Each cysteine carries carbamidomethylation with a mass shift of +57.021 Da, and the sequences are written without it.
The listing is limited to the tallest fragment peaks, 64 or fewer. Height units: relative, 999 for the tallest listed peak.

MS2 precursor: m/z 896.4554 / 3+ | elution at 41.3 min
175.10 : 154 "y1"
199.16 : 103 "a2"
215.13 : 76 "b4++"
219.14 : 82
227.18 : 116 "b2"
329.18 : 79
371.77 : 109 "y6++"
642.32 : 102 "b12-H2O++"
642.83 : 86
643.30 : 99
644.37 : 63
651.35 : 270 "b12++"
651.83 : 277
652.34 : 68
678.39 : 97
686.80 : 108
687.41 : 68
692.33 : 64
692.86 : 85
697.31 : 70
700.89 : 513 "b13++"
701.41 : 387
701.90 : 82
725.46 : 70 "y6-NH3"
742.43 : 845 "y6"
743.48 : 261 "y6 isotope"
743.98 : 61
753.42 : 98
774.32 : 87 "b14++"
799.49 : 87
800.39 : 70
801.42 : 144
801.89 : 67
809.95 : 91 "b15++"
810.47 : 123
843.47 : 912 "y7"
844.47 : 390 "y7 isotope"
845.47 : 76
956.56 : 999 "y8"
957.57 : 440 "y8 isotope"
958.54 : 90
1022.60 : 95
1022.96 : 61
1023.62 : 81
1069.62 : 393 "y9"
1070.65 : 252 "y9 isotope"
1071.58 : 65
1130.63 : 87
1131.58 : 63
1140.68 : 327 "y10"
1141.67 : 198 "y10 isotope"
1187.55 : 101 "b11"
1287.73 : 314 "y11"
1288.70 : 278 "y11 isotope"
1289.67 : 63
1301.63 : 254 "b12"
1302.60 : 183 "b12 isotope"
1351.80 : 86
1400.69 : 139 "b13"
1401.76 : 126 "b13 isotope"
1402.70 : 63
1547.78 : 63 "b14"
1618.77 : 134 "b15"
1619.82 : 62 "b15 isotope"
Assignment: ILSDHFSNTDGNVFAIITPQQVDR
Conf.: almost certain, 99%
Not ruled out: none in contention
Elemental formula: C118H183N33O39 | Precursor mass error: +3.4 ppm | Matched intensity: 72% | Bond coverage: 11 of 23 | Protein: Thymidylate synthase complementing protein ThyX (Nmar_0698, A9A4A5) | Position in protein: 18-41 | Taxon: Nitrosopumilus maritimus | Stretches of unproven order: S3-D4, H5-G11, P19-D23

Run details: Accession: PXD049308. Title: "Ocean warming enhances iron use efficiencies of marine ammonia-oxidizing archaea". The sample was prepared from Nitrosopumilus maritimus SCM1. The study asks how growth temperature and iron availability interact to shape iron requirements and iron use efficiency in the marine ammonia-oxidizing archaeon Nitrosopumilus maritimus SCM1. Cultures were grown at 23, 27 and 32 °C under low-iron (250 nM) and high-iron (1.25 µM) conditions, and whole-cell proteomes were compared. Sample conditions: strain: SCM1; material: whole cells; medium: trace metal clean medium with 1 mM ammonia. Proteolysis: trypsin. For these measurements the instrument was Orbitrap Fusion. Expect fragment mass errors of up to 0.5 m/z.